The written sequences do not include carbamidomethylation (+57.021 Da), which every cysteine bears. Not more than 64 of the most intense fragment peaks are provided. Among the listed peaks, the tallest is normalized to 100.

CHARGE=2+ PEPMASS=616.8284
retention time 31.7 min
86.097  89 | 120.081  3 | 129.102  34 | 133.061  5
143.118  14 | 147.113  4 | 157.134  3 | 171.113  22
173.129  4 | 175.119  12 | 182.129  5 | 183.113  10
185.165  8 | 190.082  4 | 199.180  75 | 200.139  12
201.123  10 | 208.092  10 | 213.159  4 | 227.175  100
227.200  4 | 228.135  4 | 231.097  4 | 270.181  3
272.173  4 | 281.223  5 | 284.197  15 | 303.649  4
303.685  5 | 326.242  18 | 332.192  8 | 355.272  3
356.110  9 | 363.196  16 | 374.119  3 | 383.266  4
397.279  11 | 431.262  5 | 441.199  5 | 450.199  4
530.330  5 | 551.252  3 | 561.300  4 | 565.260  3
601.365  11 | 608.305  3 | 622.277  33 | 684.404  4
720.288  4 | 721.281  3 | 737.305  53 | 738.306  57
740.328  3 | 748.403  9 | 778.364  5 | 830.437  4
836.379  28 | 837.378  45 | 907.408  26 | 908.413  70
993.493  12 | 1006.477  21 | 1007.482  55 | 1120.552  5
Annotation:
| m/z | ion |
|---|---|
| 86.10 | Imm-L/I |
| 143.12 | int(VA-CO) |
| 171.11 | int(VA) |
| 175.12 | y1+ |
| 185.17 | int(LV-CO) |
| 199.18 | a2+ |
| 213.16 | int(LV) |
| 227.18 | b2+ |
| 270.18 | int(VAV) |
| 284.20 | int(LVA) |
| 326.24 | b3+ |
| 363.20 | y3+ |
| 383.27 | int(LVAV) |
| 397.28 | b4+ |
| 565.26 | y5+ |
| 608.31 | p-NH3++ |
| 622.28 | y6+ |
| 737.31 | y7+ |
| 836.38 | y8+ |
| 907.41 | y9+ |
| 1006.48 | y10+ |
First choice: ILVAVDGSDTSR (near certain, 99%)
Chemical formula: C51H89N15O20
Theoretical neutral mass: 1231.6408 Da
Precursor mass error: +1.1 ppm
Share of listed intensity explained: 54%
Backbone bonds with an ion: 8 of 11
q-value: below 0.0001
Precursor neutral mass: 1231.642 Da
Order taken from the database: S8-D9, T10-S11

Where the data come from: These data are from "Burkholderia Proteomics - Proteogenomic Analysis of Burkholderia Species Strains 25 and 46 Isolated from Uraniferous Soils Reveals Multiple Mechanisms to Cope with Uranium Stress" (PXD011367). This sample is of Burkholderia sp. H5.7(2011) origin. Recorded for this sample: strain: SRS-46; genome: SAMN08567954; material: cells; treatment: untreated (no uranium); dose: 0 µM uranium; time: 1 day; medium: 4 M medium with 0.04% yeast extract. Peptides were produced with trypsin as the protease. The spectra were recorded on Q Exactive.